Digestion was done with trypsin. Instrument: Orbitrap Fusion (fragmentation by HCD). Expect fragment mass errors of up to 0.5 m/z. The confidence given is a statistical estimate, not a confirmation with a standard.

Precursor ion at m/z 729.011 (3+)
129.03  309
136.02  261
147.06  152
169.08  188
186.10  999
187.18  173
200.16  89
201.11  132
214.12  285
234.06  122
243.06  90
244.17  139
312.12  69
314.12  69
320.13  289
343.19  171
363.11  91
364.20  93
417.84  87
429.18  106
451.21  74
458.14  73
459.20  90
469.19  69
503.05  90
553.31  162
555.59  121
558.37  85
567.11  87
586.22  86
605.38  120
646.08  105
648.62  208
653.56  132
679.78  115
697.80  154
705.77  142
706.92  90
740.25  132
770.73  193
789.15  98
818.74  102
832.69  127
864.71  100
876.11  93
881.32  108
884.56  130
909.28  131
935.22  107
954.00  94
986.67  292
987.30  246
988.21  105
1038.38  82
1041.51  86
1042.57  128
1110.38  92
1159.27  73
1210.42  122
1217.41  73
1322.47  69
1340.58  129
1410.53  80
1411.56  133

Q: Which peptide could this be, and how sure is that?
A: NVGFDIEAETAAVKDMMESK
Conf.: 99%

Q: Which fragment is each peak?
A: y(1)-H2O (129.03), y(1) (147.06), a(2) (186.10), b(2) (214.12), y(2) (234.06), a(3) (243.06), y(3) (363.11), y(10)++ (555.59), y(13)++ (705.77), y(6) (740.25), y(14)++ (770.73), y(16)++ (884.56), y(18)++ (986.67), y(9) (1038.38), y(11) (1210.42), y(12)-NH3 (1322.47), y(13) (1410.53)

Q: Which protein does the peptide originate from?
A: T-complex protein 1 subunit theta (cct8.L, A0A8J0UAE2), residues 477 to 496 (other genes whose proteins hold it: 1).

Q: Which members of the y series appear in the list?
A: y1, y2, y3, y6, y9, y10, y11, y13, y14, y16 and y18.

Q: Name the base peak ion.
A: The identity of the m/z 186.10 peak is a(2): the first 2 residues (NV), charge 1+, minus CO.

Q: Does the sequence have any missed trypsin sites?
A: Missed cleavages: 1; C-terminal to K14.